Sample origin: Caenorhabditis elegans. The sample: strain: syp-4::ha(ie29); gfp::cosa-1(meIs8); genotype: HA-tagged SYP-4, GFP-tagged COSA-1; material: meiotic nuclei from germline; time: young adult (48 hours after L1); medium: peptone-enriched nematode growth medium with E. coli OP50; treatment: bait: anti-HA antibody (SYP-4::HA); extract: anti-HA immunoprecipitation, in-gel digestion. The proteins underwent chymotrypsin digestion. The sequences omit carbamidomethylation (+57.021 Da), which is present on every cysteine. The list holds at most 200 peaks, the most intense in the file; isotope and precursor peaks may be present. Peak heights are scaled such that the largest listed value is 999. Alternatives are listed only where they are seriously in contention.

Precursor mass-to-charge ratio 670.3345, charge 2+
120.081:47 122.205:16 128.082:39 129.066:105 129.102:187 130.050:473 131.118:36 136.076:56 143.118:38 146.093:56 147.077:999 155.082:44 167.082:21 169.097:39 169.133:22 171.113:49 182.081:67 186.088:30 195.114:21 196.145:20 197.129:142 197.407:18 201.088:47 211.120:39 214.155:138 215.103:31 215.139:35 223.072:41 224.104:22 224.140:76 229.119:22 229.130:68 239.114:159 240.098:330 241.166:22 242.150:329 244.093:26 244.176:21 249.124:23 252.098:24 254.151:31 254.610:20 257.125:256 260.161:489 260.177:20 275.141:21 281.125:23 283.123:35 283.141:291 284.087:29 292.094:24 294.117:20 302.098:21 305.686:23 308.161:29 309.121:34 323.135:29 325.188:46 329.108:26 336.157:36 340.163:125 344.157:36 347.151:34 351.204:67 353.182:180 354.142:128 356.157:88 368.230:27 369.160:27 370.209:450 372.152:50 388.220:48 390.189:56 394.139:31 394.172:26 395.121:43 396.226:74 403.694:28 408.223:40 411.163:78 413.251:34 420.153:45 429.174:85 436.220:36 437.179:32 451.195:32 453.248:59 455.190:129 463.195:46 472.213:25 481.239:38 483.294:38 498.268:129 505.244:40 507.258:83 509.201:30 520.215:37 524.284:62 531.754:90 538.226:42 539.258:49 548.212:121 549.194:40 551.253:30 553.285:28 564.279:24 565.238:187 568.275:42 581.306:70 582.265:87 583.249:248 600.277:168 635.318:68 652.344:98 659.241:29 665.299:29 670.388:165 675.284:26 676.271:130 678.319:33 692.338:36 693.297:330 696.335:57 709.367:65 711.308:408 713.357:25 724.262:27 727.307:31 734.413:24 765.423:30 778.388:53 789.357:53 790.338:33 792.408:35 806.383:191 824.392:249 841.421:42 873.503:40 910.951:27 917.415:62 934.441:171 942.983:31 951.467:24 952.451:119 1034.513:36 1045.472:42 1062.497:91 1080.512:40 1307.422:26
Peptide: QQDGPGQLQQLQ (99%)
Molecular formula: C55H90N18O21; Intensity explained: 57%; Bond coverage: 9 of 11; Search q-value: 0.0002; Protein: Membrane transporter protein (CELE_T16A9.5, Q22524); Protein positions: 80-91; Species: Caenorhabditis elegans; Observed mass: 1338.654 Da; Specificity: one end was not made by the enzyme
Fragment annotation: 129.066 y1-H2O+, 130.050 y1-NH3+, 147.077 y1+, 155.082 int(GP), 186.088 int(GQ), 229.130 a2+, 239.114 b2-H2O+, 240.098 b2-NH3+, 242.150 y2-H2O+, 244.093 int(QD), 257.125 b2+, 260.161 y2+, 283.141 int(PGQ), 340.163 int(GPGQ), 344.157 a3+, 354.142 b3-H2O+, 370.209 y3-H2O+, 372.152 b3+, 388.220 y3+, 396.226 int(PGQL), 411.163 b4-H2O+, 429.174 b4+, 483.294 int(LQQL), 498.268 y4-H2O+, 509.201 b5-NH3+, 524.284 int(PGQLQ), 565.238 b6-H2O+, 583.249 b6+, 652.344 int(PGQLQQ), 693.297 b7-H2O+, 711.308 b7+, 806.383 b8-H2O+, 824.392 b8+, 934.441 b9-H2O+, 952.451 b9+, 1062.497 b10-H2O+, 1080.512 b10+